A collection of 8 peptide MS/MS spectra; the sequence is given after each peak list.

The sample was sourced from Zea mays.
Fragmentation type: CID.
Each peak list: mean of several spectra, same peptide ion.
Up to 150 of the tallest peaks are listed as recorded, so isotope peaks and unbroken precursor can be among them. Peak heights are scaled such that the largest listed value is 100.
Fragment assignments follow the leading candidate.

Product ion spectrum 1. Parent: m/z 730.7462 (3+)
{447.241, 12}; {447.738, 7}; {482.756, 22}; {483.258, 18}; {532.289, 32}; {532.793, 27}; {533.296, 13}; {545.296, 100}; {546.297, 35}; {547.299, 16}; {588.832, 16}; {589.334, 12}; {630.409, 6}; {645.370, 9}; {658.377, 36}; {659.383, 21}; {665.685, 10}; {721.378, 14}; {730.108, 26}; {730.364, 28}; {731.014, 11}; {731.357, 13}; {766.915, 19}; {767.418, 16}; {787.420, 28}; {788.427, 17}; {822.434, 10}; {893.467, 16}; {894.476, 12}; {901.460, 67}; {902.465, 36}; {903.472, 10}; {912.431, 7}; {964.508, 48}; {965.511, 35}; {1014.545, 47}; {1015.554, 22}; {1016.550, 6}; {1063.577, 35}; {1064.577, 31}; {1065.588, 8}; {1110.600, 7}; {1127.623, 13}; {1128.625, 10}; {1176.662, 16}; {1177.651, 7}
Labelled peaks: 545.296 -> y5, 658.377 -> y6, 787.420 -> y7, 901.460 -> y8, 1014.545 -> y9, 1127.623 -> y10, 822.434 -> b8, 893.467 -> b9, 447.241 -> b9²⁺, 964.508 -> b10, 482.756 -> b10²⁺, 1063.577 -> b11, 532.289 -> b11²⁺, 1176.662 -> b12, 588.832 -> b12²⁺, 645.370 -> b13²⁺, 766.915 -> b15²⁺, 1110.600 -> y10-NH3, 447.738 -> b9²⁺+i, 483.258 -> b10²⁺+i, 532.793 -> b11²⁺+i, 533.296 -> b11²⁺+2i, 546.297 -> y5+i, 547.299 -> y5+2i, 589.334 -> b12²⁺+i, 659.383 -> y6+i, 767.418 -> b15²⁺+i, 788.427 -> y7+i, 894.476 -> b9+i, 902.465 -> y8+i, 903.472 -> y8+2i, 965.511 -> b10+i, 1015.554 -> y9+i, 1016.550 -> y9+2i, 1064.577 -> b11+i, 1065.588 -> b11+2i, 1128.625 -> y10+i, 1177.651 -> b12+i
Peptide matches:
1) VVHGNTLTAAVILNEIPSSVR | 99%
Formula: C96H164N28O30; Share of listed intensity explained: 89%; Backbone bonds with an ion: 9 of 20

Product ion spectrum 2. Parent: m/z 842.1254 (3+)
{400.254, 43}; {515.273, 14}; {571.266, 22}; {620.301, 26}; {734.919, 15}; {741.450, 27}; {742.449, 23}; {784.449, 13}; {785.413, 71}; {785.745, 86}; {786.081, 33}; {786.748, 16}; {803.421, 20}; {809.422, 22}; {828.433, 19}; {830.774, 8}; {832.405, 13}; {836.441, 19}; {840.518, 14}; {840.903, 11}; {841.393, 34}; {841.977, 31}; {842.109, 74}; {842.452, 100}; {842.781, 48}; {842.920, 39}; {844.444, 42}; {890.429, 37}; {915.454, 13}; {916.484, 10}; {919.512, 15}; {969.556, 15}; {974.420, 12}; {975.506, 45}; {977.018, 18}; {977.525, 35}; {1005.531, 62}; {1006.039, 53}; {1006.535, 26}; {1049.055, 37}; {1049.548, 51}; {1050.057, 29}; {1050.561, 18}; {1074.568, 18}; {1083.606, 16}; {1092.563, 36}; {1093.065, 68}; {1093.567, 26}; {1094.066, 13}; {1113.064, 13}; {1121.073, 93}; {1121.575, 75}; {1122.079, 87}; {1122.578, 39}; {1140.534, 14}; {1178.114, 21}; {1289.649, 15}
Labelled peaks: 400.254 -> y3, 741.450 -> y6, 840.518 -> y7, 969.556 -> y8, 1083.606 -> y9, 919.512 -> y17²⁺, 977.018 -> y18²⁺, 1005.531 -> y19²⁺, 1049.055 -> y20²⁺, 1092.563 -> y21²⁺, 1121.073 -> y22²⁺, 785.413 -> y23³⁺, 515.273 -> b6, 1140.534 -> b13-H2O, 836.441 -> precursor-NH3³⁺, 842.109 -> precursor³⁺, 742.449 -> y6+i, 785.745 -> y23³⁺+i, 786.081 -> y23³⁺+2i, 842.452 -> precursor³⁺+i, 842.781 -> precursor³⁺+2i, 977.525 -> y18²⁺+i, 1006.039 -> y19²⁺+i, 1006.535 -> y19²⁺+2i, 1049.548 -> y20²⁺+i, 1050.057 -> y20²⁺+2i, 1050.561 -> y20²⁺+3i, 1093.065 -> y21²⁺+i, 1093.567 -> y21²⁺+2i, 1094.066 -> y21²⁺+3i, 1121.575 -> y22²⁺+i, 1122.079 -> y22²⁺+2i, 1122.578 -> y22²⁺+3i
Peptide matches:
1) VALGSSGN(+0.98)GDVVTVLANEVEVIRPK | 85%
Formula: C109H186N30O38; Share of listed intensity explained: 73%; Backbone bonds with an ion: 12 of 24

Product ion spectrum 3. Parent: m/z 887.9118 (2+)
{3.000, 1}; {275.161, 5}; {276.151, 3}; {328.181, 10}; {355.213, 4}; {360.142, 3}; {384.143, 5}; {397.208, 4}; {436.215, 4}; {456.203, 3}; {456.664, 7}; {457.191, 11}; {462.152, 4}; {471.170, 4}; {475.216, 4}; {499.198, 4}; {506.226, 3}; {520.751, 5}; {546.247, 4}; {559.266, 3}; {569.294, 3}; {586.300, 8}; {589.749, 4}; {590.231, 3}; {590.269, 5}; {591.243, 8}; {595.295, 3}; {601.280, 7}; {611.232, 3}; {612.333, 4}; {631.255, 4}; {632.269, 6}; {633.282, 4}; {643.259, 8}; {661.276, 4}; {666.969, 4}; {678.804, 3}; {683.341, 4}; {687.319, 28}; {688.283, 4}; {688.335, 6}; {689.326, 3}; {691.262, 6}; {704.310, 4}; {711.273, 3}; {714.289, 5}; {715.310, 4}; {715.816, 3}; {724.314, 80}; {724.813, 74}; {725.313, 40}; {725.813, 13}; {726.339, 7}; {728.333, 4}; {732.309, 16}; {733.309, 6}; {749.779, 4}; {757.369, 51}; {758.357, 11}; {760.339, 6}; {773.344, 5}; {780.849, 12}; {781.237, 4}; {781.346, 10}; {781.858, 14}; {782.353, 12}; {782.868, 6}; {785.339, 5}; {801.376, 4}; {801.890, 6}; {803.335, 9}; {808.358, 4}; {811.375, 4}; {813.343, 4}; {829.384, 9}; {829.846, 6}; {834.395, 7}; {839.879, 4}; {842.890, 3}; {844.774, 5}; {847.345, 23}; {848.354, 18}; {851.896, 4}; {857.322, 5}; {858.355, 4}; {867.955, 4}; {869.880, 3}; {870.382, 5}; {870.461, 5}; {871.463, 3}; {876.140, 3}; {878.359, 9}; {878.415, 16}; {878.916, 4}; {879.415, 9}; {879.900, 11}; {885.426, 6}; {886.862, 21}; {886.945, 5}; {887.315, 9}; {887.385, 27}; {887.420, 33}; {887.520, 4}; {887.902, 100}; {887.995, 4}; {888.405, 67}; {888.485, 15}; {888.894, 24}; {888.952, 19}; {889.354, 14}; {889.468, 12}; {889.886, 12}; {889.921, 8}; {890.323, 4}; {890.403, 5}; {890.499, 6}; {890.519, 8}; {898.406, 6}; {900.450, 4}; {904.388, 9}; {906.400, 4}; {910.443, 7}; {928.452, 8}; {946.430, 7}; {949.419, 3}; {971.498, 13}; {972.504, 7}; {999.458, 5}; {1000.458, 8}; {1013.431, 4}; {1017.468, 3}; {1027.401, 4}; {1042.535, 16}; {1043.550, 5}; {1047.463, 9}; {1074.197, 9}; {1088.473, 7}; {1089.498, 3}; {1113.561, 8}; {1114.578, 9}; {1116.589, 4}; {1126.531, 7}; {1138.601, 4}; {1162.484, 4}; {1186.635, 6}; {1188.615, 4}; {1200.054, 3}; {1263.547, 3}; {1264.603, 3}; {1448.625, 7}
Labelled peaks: 276.151 -> y2, 590.269 -> y5, 687.319 -> y6, 847.345 -> y7, 1047.463 -> y9, 1162.484 -> y10, 1263.547 -> y11, 632.269 -> y11²⁺, 724.314 -> y13²⁺, 780.849 -> y14²⁺, 328.181 -> b3, 728.333 -> b7, 829.384 -> b8, 928.452 -> b9, 1088.473 -> b10, 715.310 -> y13-H2O²⁺, 829.846 -> y15-NH3²⁺, 595.295 -> b6-H2O, 811.375 -> b8-H2O, 910.443 -> b9-H2O, 801.376 -> a8, 900.450 -> a9, 887.902 -> precursor²⁺, 601.280 -> PSTDTV internal, 688.335 -> y6+i, 715.816 -> y13-H2O²⁺+i, 724.813 -> y13²⁺+i, 725.313 -> y13²⁺+2i, 725.813 -> y13²⁺+3i, 781.346 -> y14²⁺+i, 781.858 -> y14²⁺+2i, 782.353 -> y14²⁺+3i, 848.354 -> y7+i, 888.405 -> precursor²⁺+i, 888.894 -> precursor²⁺+2i
Peptide matches:
1) VDLPSTDTVC(+57.02)PEGQEK | 99%
Formula: C73H119N19O30S; Share of listed intensity explained: 44%; Backbone bonds with an ion: 10 of 15

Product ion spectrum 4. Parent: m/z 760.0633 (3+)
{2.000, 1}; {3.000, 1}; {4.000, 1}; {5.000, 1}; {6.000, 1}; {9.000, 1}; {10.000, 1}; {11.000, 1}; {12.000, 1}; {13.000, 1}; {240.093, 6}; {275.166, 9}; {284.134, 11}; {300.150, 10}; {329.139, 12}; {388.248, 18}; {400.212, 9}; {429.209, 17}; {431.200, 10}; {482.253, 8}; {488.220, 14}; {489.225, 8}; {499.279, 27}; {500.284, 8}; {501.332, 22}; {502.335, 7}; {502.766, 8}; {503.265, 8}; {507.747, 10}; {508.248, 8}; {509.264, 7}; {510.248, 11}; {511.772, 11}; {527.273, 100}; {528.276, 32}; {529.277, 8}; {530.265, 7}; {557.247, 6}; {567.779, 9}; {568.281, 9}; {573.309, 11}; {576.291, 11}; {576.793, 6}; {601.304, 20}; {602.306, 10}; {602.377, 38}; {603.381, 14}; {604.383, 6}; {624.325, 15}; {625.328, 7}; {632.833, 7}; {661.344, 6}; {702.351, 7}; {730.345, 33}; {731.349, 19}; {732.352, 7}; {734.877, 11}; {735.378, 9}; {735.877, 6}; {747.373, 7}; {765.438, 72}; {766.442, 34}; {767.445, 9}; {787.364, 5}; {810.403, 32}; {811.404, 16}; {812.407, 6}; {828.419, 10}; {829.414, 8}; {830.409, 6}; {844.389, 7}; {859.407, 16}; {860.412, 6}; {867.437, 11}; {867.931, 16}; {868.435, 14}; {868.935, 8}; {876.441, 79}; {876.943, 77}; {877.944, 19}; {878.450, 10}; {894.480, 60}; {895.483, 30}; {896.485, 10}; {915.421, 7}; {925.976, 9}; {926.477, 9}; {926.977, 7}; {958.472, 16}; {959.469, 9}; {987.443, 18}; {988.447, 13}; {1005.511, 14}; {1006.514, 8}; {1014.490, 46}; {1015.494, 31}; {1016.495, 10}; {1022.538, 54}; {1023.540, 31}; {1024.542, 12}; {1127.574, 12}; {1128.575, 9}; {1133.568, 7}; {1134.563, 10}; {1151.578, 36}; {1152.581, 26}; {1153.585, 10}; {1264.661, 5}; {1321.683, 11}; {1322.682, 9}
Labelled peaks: 275.166 -> y2, 388.248 -> y3, 501.332 -> y4, 602.377 -> y5, 765.438 -> y6, 894.480 -> y7, 1022.538 -> y8, 511.772 -> y8²⁺, 1151.578 -> y9, 576.291 -> y9²⁺, 1264.661 -> y10, 632.833 -> y10²⁺, 1321.683 -> y11, 661.344 -> y11²⁺, 734.877 -> y12²⁺, 876.441 -> y14²⁺, 925.976 -> y15²⁺, 300.150 -> b3, 527.273 -> b5, 624.325 -> b6, 810.403 -> b7, 1014.490 -> b9, 1127.574 -> b10, 1005.511 -> y8-NH3, 502.766 -> y8-H2O²⁺, 1133.568 -> y9-H2O, 567.779 -> y9-NH3²⁺, 867.437 -> y14-H2O²⁺, 867.931 -> y14-NH3²⁺, 509.264 -> b5-H2O, 510.248 -> b5-NH3, 499.279 -> a5, 284.134 -> PW internal, 329.139 -> AEQ internal, 431.200 -> PWF internal, 488.220 -> PWFG internal, 530.265 -> VPWF internal, 601.304 -> PWFGI internal, 730.345 -> PWFGIE internal, 489.225 -> PWFG internal+i, 500.284 -> a5+i, 502.335 -> y4+i, 503.265 -> y8-H2O²⁺+i, 528.276 -> b5+i, 529.277 -> b5+2i, 568.281 -> y9-NH3²⁺+i, 576.793 -> y9²⁺+i, 602.306 -> PWFGI internal+i, 603.381 -> y5+i, 604.383 -> y5+2i, 625.328 -> b6+i, 731.349 -> PWFGIE internal+i, 732.352 -> PWFGIE internal+2i, 735.378 -> y12²⁺+i, 735.877 -> y12²⁺+2i, 766.442 -> y6+i, 767.445 -> y6+2i, 811.404 -> b7+i, 812.407 -> b7+2i, 868.435 -> y14-NH3²⁺+i, 868.935 -> y14-NH3²⁺+2i, 876.943 -> y14²⁺+i, 895.483 -> y7+i, 896.485 -> y7+2i, 926.477 -> y15²⁺+i, 926.977 -> y15²⁺+2i, 1006.514 -> y8-NH3+i, 1015.494 -> b9+i, 1016.495 -> b9+2i, 1023.540 -> y8+i, 1024.542 -> y8+2i, 1128.575 -> b10+i, 1134.563 -> y9-H2O+i, 1152.581 -> y9+i, 1153.585 -> y9+2i, 1322.682 -> y11+i
Peptide matches:
1) VAEQVPWFGIEQEYTLLQK | 99%
Formula: C107H160N24O31; Share of listed intensity explained: 86%; Backbone bonds with an ion: 15 of 18

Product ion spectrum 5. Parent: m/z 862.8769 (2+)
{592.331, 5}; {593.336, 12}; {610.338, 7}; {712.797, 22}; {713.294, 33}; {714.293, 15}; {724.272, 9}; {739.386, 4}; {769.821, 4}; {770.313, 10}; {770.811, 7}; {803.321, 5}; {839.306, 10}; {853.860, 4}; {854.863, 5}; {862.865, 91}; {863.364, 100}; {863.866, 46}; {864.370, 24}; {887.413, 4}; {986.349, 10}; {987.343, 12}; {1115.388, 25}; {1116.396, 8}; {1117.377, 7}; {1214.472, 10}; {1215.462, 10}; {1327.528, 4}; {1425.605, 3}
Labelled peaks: 724.272 -> y6, 839.306 -> y7, 986.349 -> y8, 1115.388 -> y9, 1214.472 -> y10, 1327.528 -> y11, 712.797 -> y12²⁺, 769.821 -> y13²⁺, 610.338 -> b6, 739.386 -> b7, 592.331 -> b6-H2O, 593.336 -> b6-NH3, 853.860 -> precursor-H2O²⁺, 862.865 -> precursor²⁺, 713.294 -> y12²⁺+i, 863.364 -> precursor²⁺+i, 863.866 -> precursor²⁺+2i, 864.370 -> precursor²⁺+3i, 987.343 -> y8+i, 1116.396 -> y9+i, 1215.462 -> y10+i
Peptide matches:
1) VSNPIVEM(+15.99)DGDEM(+15.99)TR | 99%
Formula: C68H113N19O29S2; Share of listed intensity explained: 89%; Backbone bonds with an ion: 8 of 14

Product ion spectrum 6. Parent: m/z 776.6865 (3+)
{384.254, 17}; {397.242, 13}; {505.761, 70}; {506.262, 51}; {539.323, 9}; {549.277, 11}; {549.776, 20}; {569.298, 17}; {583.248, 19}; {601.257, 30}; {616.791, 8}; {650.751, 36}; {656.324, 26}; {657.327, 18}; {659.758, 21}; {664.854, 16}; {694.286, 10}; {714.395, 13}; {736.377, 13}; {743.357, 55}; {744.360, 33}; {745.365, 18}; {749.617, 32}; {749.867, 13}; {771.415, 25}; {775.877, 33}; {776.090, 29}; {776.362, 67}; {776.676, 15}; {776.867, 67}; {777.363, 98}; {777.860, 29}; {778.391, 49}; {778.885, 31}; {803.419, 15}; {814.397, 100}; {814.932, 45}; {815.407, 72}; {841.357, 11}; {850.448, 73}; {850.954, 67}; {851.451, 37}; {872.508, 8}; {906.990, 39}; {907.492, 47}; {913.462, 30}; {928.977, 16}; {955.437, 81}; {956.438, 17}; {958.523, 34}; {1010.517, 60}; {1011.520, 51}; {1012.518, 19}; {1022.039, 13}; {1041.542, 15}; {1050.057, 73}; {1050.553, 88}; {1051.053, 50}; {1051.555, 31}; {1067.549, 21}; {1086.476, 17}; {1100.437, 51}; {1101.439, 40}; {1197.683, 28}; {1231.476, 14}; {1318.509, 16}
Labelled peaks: 569.298 -> y5, 656.324 -> y6, 743.357 -> y7, 814.397 -> y8, 913.462 -> y9, 1010.517 -> y10, 505.761 -> y10²⁺, 549.277 -> y11²⁺, 397.242 -> b4, 1100.437 -> b10, 1231.476 -> b11, 1318.509 -> b12, 776.676 -> precursor³⁺, 506.262 -> y10²⁺+i, 657.327 -> y6+i, 744.360 -> y7+i, 745.365 -> y7+2i, 815.407 -> y8+i, 1011.520 -> y10+i, 1012.518 -> y10+2i, 1101.439 -> b10+i
Peptide matches:
1) VPSLWDDGDDMSPVASSN(+0.98)GHIK | 90%
Formula: C99H150N26O37S; Share of listed intensity explained: 34%; Backbone bonds with an ion: 9 of 21

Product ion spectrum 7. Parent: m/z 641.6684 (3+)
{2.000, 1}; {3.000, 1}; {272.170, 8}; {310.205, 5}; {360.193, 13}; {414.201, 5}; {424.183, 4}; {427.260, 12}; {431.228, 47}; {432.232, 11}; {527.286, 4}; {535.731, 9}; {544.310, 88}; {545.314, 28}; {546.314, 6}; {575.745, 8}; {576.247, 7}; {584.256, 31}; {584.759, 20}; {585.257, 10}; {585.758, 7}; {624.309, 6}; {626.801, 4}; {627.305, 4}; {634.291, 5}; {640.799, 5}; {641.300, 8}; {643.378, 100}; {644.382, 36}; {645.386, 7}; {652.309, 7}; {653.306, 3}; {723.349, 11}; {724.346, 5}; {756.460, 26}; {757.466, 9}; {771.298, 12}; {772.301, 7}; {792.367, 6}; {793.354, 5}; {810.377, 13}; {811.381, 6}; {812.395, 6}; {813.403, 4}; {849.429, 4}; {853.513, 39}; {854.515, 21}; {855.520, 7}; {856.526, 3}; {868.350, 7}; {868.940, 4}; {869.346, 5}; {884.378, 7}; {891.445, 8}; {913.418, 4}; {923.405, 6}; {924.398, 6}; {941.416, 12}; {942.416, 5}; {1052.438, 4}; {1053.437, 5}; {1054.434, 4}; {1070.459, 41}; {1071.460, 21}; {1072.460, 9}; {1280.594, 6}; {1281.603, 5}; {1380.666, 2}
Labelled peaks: 360.193 -> y3, 431.228 -> y4, 544.310 -> y5, 643.378 -> y6, 756.460 -> y7, 853.513 -> y8, 427.260 -> y8²⁺, 812.395 -> y15²⁺, 868.940 -> y16²⁺, 414.201 -> b3, 652.309 -> b5, 723.349 -> b6, 810.377 -> b7, 941.416 -> b8, 1070.459 -> b9, 535.731 -> b9²⁺, 584.256 -> b10²⁺, 1280.594 -> b11, 527.286 -> y5-NH3, 634.291 -> b5-H2O, 792.367 -> b7-H2O, 793.354 -> b7-NH3, 923.405 -> b8-H2O, 1052.438 -> b9-H2O, 1053.437 -> b9-NH3, 575.745 -> b10-NH3²⁺, 272.170 -> a2, 624.309 -> a5, 913.418 -> a8, 310.205 -> PIV internal, 424.183 -> NTHA internal, 432.232 -> y4+i, 545.314 -> y5+i, 546.314 -> y5+2i, 576.247 -> b10-NH3²⁺+i, 584.759 -> b10²⁺+i, 585.257 -> b10²⁺+2i, 585.758 -> b10²⁺+3i, 644.382 -> y6+i, 645.386 -> y6+2i, 653.306 -> b5+i, 724.346 -> b6+i, 757.466 -> y7+i, 811.381 -> b7+i, 854.515 -> y8+i, 855.520 -> y8+2i, 856.526 -> y8+3i, 924.398 -> b8-H2O+i, 942.416 -> b8+i, 1054.434 -> b9-NH3+i, 1071.460 -> b9+i, 1072.460 -> b9+2i, 1281.603 -> b11+i
Peptide matches:
1) WLNTHASMEPIVIAANR | 99%
Formula: C85H135N25O24S; Share of listed intensity explained: 91%; Backbone bonds with an ion: 13 of 16

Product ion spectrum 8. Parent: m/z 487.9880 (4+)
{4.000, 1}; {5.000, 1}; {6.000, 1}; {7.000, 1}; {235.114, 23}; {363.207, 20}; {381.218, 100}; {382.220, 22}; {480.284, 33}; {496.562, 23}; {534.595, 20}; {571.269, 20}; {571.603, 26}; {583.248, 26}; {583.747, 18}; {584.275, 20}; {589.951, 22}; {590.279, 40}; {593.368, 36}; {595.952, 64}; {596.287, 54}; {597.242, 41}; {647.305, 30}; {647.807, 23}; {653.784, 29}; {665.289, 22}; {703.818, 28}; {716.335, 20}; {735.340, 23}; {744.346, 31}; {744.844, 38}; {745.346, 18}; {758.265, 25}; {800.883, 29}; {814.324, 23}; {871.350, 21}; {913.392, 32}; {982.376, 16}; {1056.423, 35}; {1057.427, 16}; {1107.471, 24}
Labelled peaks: 381.218 -> y3, 480.284 -> y4, 593.368 -> y5, 647.305 -> y11²⁺, 744.346 -> y13²⁺, 496.562 -> y13³⁺, 800.883 -> y14²⁺, 595.952 -> y16³⁺, 363.207 -> y3-H2O, 382.220 -> y3+i, 596.287 -> y16³⁺+i, 647.807 -> y11²⁺+i, 744.844 -> y13²⁺+i, 745.346 -> y13²⁺+2i
Peptide matches:
1) YGQLGHGDFEDHLVPHK | 90%
Formula: C88H125N25O26; Share of listed intensity explained: 48%; Backbone bonds with an ion: 7 of 16